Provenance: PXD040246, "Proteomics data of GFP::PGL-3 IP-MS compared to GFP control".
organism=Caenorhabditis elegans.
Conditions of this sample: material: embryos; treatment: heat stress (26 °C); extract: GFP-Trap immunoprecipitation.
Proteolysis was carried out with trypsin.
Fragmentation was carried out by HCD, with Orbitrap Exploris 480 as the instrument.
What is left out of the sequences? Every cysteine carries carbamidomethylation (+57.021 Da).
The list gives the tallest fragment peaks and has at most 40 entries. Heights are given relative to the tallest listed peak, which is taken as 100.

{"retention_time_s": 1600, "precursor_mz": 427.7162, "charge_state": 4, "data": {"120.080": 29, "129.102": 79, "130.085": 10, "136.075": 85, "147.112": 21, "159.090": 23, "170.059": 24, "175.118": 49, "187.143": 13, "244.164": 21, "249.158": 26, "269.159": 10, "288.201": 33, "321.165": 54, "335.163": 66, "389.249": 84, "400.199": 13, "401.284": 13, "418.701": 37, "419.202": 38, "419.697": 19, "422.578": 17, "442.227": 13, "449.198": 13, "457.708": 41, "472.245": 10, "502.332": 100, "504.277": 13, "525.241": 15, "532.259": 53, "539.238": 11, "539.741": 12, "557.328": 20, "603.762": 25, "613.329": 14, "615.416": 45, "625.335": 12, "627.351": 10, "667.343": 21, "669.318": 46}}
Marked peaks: 175.118 y1 +R, 288.201 y2 +L, 389.249 y3 +T, 502.332 y4 +I, 457.708 b8++, 539.238 b9++ +Y, 603.762 b10++ +E, 449.198 b8-NH3++, 120.080 immonium F, 136.075 immonium Y, 539.741 b9++ M+1
Call: KFNNTGHDYEITLR, 99%
PTMs: none; Molecular formula: C75H114N22O24; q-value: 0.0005; Taxon: Caenorhabditis elegans; Residues whose order the peaks leave open: K1-D8